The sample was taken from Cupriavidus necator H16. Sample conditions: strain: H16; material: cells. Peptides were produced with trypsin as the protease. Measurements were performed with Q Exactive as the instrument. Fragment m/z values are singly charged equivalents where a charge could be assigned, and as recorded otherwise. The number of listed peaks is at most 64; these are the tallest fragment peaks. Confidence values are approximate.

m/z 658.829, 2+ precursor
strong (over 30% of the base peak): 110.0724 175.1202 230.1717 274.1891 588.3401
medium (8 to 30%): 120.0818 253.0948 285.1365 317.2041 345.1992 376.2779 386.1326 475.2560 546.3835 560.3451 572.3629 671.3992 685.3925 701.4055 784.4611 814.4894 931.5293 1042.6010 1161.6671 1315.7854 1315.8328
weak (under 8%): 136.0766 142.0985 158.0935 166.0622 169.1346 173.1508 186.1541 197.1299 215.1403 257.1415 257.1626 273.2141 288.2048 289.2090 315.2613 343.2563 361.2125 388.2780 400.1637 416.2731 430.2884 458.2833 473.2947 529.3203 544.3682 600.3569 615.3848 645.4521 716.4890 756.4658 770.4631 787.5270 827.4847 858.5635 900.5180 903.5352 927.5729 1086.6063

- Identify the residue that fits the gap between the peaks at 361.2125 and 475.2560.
  Measured gap 114.0435 versus residue mass 114.0429: a match to asparagine (N).

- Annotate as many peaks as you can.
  {"386.1326": "y(3)", "361.2125": "b(1)", "475.2560": "b(2)", "588.3401": "b(3)", "685.3925": "b(4)", "784.4611": "b(5)", "931.5293": "b(6)", "560.3451": "a(3)", "756.4658": "a(5)", "903.5352": "a(6)", "400.1637": "internal FHD", "110.0724": "imm. H", "120.0818": "imm. F", "230.1717": "tag ion"}

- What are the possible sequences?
  1. [+229.1629]-MNIPVFHDD: 98%

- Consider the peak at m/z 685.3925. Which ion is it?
  m/z 685.3925 corresponds to b(4), i.e. the first 4 residues (MNIP), charge 1+.